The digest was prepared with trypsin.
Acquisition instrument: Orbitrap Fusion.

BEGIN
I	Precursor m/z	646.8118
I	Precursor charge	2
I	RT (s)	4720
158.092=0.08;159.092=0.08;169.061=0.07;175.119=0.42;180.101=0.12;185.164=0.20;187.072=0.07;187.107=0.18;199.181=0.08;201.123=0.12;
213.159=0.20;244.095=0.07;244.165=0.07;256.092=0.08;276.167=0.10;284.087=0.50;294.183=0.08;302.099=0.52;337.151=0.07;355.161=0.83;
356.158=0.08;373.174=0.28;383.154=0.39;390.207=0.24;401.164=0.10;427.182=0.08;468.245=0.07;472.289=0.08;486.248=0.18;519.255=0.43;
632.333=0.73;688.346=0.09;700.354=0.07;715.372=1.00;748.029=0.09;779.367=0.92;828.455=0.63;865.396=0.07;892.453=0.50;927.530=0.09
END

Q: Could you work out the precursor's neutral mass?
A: That works out to 1291.609 Da: (m/z − 1.00728) × 2.

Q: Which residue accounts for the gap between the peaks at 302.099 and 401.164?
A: Observed 99.065, residue mass 99.068, matched to valine (V).

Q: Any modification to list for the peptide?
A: Yes. Reportable: oxidation on M6.

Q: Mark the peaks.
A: 175.119 is y1; 276.167 is y2; 390.207 is y3; 519.255 is y4; 632.333 is y5; 779.367 is y6; 892.453 is y7; 187.072 is b2; 302.099 is b3; 401.164 is b4; 158.092 is y1-NH3; 715.372 is y6-CH4SO; 828.455 is y7-CH4SO; 927.530 is y8-CH4SO; 169.061 is b2-H2O; 284.087 is b3-H2O; 383.154 is b4-H2O; 185.164 is VI-CO internal; 213.159 is VI internal

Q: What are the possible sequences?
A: EGDVIM[Oxidation]LENTR (prob. 0.99)

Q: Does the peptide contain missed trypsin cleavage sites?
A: No missed sites.

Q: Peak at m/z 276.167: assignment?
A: m/z: 276.167 | Ion: y2 | Description: the last 2 residues (TR), charge 1+